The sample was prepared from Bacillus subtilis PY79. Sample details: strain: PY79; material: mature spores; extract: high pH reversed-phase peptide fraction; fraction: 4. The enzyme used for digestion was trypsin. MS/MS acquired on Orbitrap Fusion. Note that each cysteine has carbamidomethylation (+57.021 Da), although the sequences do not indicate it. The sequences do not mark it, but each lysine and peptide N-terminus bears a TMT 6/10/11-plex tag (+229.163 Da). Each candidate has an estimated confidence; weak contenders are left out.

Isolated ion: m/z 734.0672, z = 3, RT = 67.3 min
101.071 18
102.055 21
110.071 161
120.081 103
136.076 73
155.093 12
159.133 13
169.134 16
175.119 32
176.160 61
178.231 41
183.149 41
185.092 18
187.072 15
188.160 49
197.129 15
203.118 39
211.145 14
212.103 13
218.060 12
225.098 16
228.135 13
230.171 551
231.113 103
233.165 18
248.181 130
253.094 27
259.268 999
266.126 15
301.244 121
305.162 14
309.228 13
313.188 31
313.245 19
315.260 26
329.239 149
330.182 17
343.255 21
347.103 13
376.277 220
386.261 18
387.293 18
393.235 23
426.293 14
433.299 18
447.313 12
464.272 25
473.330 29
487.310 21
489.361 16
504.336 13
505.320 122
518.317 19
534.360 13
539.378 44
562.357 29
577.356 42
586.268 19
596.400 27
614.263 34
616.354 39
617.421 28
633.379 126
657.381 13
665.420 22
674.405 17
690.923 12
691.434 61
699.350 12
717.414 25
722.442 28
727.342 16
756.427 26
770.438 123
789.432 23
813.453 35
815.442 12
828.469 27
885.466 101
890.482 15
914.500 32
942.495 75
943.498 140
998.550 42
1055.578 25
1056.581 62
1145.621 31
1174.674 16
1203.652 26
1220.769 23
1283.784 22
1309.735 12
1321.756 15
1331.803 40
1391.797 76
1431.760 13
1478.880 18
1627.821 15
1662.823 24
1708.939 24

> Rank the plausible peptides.
VPIGCGELFIDHQEK [99%]

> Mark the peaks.
  101.071 imm(Q)
  102.055 imm(E)
  110.071 imm(H)
  120.081 imm(F)
  230.171 whole tag
  301.244 a1
  329.239 b1
  347.103 int CGE
  376.277 y1
  426.293 b2
  487.310 y2-H2O
  505.320 y2
  539.378 b3
  596.400 b4
  614.263 int PIGCGE
  616.354 y3-NH3
  633.379 y3
  756.427 b5
  770.438 y4
  813.453 b6
  885.466 y5
  914.500 a7
  942.495 b7
  998.550 y6
  1055.578 b8
  1145.621 y7

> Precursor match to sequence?
The expected m/z is 734.0661, making the error +1.5 ppm.